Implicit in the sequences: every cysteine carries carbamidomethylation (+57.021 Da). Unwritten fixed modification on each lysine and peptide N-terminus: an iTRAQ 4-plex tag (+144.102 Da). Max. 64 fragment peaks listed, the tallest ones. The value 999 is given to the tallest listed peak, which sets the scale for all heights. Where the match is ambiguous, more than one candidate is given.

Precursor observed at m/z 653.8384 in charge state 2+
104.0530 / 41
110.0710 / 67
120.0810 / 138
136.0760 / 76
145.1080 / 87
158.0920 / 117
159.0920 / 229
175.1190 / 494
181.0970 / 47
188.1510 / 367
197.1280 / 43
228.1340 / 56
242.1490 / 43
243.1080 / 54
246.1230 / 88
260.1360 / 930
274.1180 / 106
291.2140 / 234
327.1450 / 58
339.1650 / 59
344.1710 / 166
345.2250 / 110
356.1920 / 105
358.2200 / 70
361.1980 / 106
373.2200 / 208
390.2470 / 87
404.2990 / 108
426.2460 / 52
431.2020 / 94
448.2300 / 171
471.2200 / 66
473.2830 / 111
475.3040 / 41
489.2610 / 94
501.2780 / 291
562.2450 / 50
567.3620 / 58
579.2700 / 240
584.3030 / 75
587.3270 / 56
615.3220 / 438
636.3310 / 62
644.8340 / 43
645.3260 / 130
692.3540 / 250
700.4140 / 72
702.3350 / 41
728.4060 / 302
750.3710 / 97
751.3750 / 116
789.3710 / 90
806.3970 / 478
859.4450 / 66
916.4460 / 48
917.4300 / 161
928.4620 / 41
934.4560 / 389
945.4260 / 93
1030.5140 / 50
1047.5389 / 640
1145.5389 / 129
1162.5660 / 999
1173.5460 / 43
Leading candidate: DLQNLMSWR
Estimated probability: 0.99
Chemical formula: C54[13C]3H91N16[15N]O16S
Calculated mass: 1305.6621 Da
Intensity explained: 68%
Backbone bonds with an ion: 8 of 8
Measured neutral mass: 1305.662 Da
Order not fixed by the main ion series: none
What each peak is:
175.1190  y1
361.1980  y2
448.2300  y3
579.2700  y4
692.3540  y5
806.3970  y6
934.4560  y7
1047.5389  y8
260.1360  b1
373.2200  b2
501.2780  b3
615.3220  b4
728.4060  b5
859.4450  b6
158.0920  y1-NH3
344.1710  y2-NH3
431.2020  y3-NH3
562.2450  y4-NH3
789.3710  y6-NH3
916.4460  y7-H2O
917.4300  y7-NH3
1030.5140  y8-NH3
928.4620  b7-H2O
345.2250  a2
473.2830  a3
587.3270  a4
700.4140  a5
644.8340  p-H2O++
645.3260  p-NH3++
228.1340  internal NL
242.1490  internal LQ
243.1080  internal QN
246.1230  internal SW-CO
274.1180  internal SW
356.1920  internal LQN
104.0530  immonium M
159.0920  immonium W
145.1080  tag ion

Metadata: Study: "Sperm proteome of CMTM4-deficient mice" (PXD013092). The biological material was derived from Mus musculus. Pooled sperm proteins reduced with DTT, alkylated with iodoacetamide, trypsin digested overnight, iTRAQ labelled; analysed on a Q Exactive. Sample conditions: material: sperm; itraq mix: Cmtm4 knockout and wild type. Proteins were digested with trypsin. Data acquired on Q Exactive.